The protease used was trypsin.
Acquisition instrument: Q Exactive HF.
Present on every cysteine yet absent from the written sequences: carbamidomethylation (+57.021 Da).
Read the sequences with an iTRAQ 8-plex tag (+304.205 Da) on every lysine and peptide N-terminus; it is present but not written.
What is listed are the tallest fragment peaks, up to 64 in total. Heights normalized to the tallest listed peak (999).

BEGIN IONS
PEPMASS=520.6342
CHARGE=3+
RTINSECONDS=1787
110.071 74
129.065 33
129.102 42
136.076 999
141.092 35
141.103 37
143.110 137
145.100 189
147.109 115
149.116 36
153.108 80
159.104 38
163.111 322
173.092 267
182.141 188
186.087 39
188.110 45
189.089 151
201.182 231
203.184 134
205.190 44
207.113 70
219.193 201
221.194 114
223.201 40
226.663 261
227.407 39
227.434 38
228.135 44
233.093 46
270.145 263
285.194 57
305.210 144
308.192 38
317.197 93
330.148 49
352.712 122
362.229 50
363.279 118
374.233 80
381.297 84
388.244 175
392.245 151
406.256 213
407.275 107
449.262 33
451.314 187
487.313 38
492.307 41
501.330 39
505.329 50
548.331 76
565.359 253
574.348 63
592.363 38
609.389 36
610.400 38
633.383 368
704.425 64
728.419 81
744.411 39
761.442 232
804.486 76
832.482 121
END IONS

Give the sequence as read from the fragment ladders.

Charge 3+ and m/z 520.6342 put the neutral mass of the precursor at 1558.881 Da.

The y-ion series, read from the C-terminus, with a start of 19.018 (water plus a proton):
y1 451.314: +432.296 = K(+304.21)
y2 565.359: +114.045 = N
y3 728.419: +163.060 = Y
From the end of the y ladder to the whole peptide (MH+): 831.47 = residues left unassigned

b-ion ladder, read starting at the N-terminus, from a single proton (1.007):
b1 406.256: +405.249 = T with the terminal +304.21
b3 633.383: +227.127 = possibly A + R, or L/I + N, or Q + V (order not shown)
b4 704.425: +71.042 = A
b5 761.442: +57.017 = G
b6 832.482: +71.040 = A
From the last b ion to the whole peptide (MH+ - H2O): 709.40 = residues left unassigned

What the steps support is T[gap 227.127]AGAYNK; they leave the rest open.

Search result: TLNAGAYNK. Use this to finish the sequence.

LN accounts for the 227.127 gap (calc. 227.127).
Whole peptide: calculated 1558.893 Da, measured 1558.881.

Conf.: very strong
Assigned peaks:
y1	451.314
y2	565.359
y3	728.419
b1	406.256
b3	633.383
b4	704.425
b5	761.442
b6	832.482
y2-NH3	548.331
b2-H2O	501.330
b5-NH3	744.411
a6	804.486
imm(Y)	136.076
intact tag	305.210